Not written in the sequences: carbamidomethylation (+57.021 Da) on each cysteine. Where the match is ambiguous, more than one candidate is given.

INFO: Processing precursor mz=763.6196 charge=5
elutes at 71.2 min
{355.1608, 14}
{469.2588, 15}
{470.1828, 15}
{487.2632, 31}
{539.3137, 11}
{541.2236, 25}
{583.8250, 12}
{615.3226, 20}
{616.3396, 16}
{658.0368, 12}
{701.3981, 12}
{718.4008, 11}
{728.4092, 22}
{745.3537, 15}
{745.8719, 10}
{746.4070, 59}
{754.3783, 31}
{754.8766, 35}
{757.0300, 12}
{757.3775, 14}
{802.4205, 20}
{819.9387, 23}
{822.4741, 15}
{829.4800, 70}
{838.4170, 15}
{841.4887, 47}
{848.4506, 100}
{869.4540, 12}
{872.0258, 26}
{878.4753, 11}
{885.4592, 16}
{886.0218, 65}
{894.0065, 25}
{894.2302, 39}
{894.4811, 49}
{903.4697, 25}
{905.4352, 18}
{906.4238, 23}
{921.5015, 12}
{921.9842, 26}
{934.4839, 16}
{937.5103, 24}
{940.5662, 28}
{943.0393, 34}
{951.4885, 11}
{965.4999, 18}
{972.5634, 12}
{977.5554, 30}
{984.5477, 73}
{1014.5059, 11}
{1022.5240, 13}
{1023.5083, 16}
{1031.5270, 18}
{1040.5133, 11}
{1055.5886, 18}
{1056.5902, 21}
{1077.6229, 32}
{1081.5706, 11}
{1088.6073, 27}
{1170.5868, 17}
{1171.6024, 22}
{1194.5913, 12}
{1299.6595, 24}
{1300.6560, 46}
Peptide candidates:
1) LQVVDRPLPVRGGNVGINSFGFGGSNVHVILQPNTR [0.90]
Modifications: none
Theoretical neutral mass: 3813.0551 Da
Precursor mass error: +1.7 ppm
Explained intensity: 43%
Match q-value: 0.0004
Protein match: Fatty acid synthase (Fasn, P19096)
Residues: 374-409
Observed mass: 3813.062 Da
Order taken from the database: L1-G16, G23-V27, P33-R36
Matched peaks:
{355.1608, 14} unknown
{469.2588, 15} y4-H2O
{470.1828, 15} unknown
{487.2632, 31} y4
{539.3137, 11} y9(2+)
{541.2236, 25} unknown
{583.8250, 12} unknown
{615.3226, 20} y5
{616.3396, 16} unknown
{658.0368, 12} b19(3+)
{701.3981, 12} unknown
{718.4008, 11} unknown
{728.4092, 22} y6
{745.3537, 15} unknown
{745.8719, 10} unknown
{746.4070, 59} y14(2+)
{754.3783, 31} unknown
{754.8766, 35} unknown
{757.0300, 12} unknown
{757.3775, 14} unknown
{802.4205, 20} unknown
{819.9387, 23} y15(2+)
{822.4741, 15} unknown
{829.4800, 70} b16(2+)
{838.4170, 15} unknown
{841.4887, 47} y7
{848.4506, 100} y16(2+)
{869.4540, 12} unknown
{872.0258, 26} unknown
{878.4753, 11} unknown
{885.4592, 16} unknown
{886.0218, 65} b17(2+)
{894.0065, 25} unknown
{894.2302, 39} unknown
{894.4811, 49} unknown
{903.4697, 25} unknown
{905.4352, 18} unknown
{906.4238, 23} unknown
{921.5015, 12} unknown
{921.9842, 26} y17(2+)
{934.4839, 16} unknown
{937.5103, 24} unknown
{940.5662, 28} y8
{943.0393, 34} b18(2+)
{951.4885, 11} unknown
{965.4999, 18} y18(2+)
{972.5634, 12} unknown
{977.5554, 30} b19-H2O(2+)
{984.5477, 73} unknown
{1014.5059, 11} unknown
{1022.5240, 13} y19(2+)
{1023.5083, 16} unknown
{1031.5270, 18} unknown
{1040.5133, 11} unknown
{1055.5886, 18} unknown
{1056.5902, 21} unknown
{1077.6229, 32} y9
{1081.5706, 11} unknown
{1088.6073, 27} b21(2+)
{1170.5868, 17} unknown
{1171.6024, 22} unknown
{1194.5913, 12} unknown
{1299.6595, 24} unknown
{1300.6560, 46} unknown

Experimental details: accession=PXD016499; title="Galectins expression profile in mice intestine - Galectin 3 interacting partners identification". The specimen is from Mus musculus. Experimental condition: strain: C57BL/6; material: jejunum enterocytes. Digestion was done with trypsin. Acquired with HCD fragmentation.